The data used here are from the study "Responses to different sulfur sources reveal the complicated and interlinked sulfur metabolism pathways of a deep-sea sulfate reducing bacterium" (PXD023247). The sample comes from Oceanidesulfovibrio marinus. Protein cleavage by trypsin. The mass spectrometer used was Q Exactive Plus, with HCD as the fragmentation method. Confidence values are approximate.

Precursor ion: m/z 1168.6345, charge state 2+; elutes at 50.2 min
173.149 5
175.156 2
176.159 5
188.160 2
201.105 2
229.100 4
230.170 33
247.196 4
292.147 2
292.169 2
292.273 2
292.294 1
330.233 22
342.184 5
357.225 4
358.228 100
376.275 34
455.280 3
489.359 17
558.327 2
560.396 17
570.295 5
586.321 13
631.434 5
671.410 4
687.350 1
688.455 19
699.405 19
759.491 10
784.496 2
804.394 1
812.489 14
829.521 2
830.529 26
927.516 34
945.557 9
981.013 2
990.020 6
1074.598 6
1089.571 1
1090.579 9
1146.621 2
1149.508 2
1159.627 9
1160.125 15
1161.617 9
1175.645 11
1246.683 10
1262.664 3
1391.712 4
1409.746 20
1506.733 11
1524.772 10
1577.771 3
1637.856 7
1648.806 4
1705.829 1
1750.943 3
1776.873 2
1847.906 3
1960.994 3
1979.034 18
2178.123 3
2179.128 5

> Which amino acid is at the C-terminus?
K, lysine.

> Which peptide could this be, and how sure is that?
[+229.1629]-QPMLLDYATEDAAGAALK[+229.1629]
Match confidence: confident
Other candidates: none

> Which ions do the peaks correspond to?
| m/z | ion |
|---|---|
| 376.275 | y1+ |
| 489.359 | y2+ |
| 560.396 | y3+ |
| 631.434 | y4+ |
| 688.455 | y5+ |
| 759.491 | y6+ |
| 830.529 | y7+ |
| 945.557 | y8+ |
| 1074.598 | y9+ |
| 1175.645 | y10+ |
| 1246.683 | y11+ |
| 1409.746 | y12+ |
| 1524.772 | y13+ |
| 1637.856 | y14+ |
| 1750.943 | y15+ |
| 1979.034 | y17+ |
| 990.020 | y17++ |
| 358.228 | b1+ |
| 455.280 | b2+ |
| 586.321 | b3+ |
| 699.405 | b4+ |
| 812.489 | b5+ |
| 927.516 | b6+ |
| 1090.579 | b7+ |
| 1161.617 | b8+ |
| 1262.664 | b9+ |
| 1391.712 | b10+ |
| 1506.733 | b11+ |
| 1577.771 | b12+ |
| 1648.806 | b13+ |
| 1705.829 | b14+ |
| 1776.873 | b15+ |
| 1847.906 | b16+ |
| 1960.994 | b17+ |
| 981.013 | y17-H2O++ |
| 330.233 | a1+ |
| 558.327 | a3+ |
| 671.410 | a4+ |
| 784.496 | a5+ |
| 1159.627 | precursor-H2O++ |
| 1160.125 | precursor-NH3++ |
| 201.105 | int PM-CO |
| 229.100 | int PM |
| 342.184 | int PML |
| 570.295 | int PMLLD |
| 230.170 | tag ion |

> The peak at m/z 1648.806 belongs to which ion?
Ion: b13+. m/z: 1648.806. Corresponds to the first 13 residues (QPMLLDYATEDAA), charge 1+.

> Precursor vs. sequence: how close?
The error is +1.9 ppm relative to the theoretical m/z of 1168.6322.

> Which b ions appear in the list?
b1, b2, b3, b4, b5, b6, b7, b8, b9, b10, b11, b12, b13, b14, b15, b16 and b17.

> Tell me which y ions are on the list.
y1, y2, y3, y4, y5, y6, y7, y8, y9, y10, y11, y12, y13, y14, y15 and y17.